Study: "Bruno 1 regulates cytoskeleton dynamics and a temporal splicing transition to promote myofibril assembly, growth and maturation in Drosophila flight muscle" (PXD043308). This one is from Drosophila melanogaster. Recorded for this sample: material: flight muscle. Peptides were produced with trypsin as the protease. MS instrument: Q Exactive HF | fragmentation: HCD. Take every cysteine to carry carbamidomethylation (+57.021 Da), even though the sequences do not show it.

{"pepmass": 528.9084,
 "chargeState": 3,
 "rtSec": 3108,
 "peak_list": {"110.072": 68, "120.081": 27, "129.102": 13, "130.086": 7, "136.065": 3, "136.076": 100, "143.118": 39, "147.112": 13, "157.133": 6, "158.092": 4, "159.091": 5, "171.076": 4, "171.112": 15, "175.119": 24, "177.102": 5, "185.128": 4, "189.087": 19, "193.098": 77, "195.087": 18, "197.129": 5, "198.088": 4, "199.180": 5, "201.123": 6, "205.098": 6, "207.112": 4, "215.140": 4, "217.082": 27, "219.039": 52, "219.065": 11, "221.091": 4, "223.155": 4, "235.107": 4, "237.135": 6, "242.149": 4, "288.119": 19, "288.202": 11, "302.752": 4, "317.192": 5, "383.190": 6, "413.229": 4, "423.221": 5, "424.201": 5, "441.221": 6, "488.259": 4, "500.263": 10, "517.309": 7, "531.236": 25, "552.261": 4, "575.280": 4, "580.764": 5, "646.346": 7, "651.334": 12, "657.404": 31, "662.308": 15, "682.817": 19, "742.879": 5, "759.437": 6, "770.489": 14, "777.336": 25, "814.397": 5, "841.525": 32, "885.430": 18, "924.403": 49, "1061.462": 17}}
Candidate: GYGFVHFDSEEAAR (99%)
Mods: none
Precursor mass error: +1.8 ppm
Share of listed intensity explained: 50%
Source protein: LD36772p (Dmel\CG4612, Q9W158)
Species: Drosophila melanogaster
Peak identities: 110.072 Imm-H; 120.081 Imm-F; 136.076 Imm-Y; 158.092 y1-NH3; 175.119 y1; 177.102 int. GF-CO; 193.098 a2; 205.098 int. GF; 221.091 b2; 237.135 int. VH; 317.192 y3; 441.221 int. GFVH; 531.236 y9++; 575.280 y5; 580.764 y10++; 662.308 y6; 682.817 y12++; 777.336 y7; 924.403 y8; 1061.462 y9
Probably co-isolated: SEALQQILR, charge 2, m/z 529.30; its peaks: 217.082 b2; 288.119 b3; 288.202 y2; 657.404 y5; 770.489 y6; 841.525 y7